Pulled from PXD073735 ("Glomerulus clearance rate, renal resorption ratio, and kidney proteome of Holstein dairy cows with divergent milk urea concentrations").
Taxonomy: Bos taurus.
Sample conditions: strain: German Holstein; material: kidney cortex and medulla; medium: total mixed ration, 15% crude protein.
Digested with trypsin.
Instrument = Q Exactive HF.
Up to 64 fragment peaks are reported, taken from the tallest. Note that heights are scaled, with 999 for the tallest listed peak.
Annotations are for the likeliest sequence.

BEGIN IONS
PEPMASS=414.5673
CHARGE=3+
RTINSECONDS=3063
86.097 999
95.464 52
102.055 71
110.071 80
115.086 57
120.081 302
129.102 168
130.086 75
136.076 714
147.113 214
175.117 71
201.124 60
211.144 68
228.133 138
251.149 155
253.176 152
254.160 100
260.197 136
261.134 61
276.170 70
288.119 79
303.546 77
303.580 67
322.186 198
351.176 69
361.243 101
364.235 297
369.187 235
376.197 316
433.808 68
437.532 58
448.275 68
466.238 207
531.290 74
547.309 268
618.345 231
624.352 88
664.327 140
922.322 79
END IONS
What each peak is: immonium L/I at 86.097, immonium Y at 136.076, b3 at 364.235, y5 at 547.309, y6 at 618.345, y1 at 147.113, y1-H2O at 129.102, b2 at 251.149, y2 at 260.197, y3 at 361.243, b5 at 624.352, immonium H at 110.071, GET internal at 288.119, y1-NH3 at 130.086, immonium E at 102.055, IP internal at 211.144
Putative peptide: LHIPYAGETLK, probability 99%
Backbone bonds with an ion: 7 of 10
Organism: Bos taurus
Residues whose order the peaks leave open: L1-H2, P4-Y5, G7-E8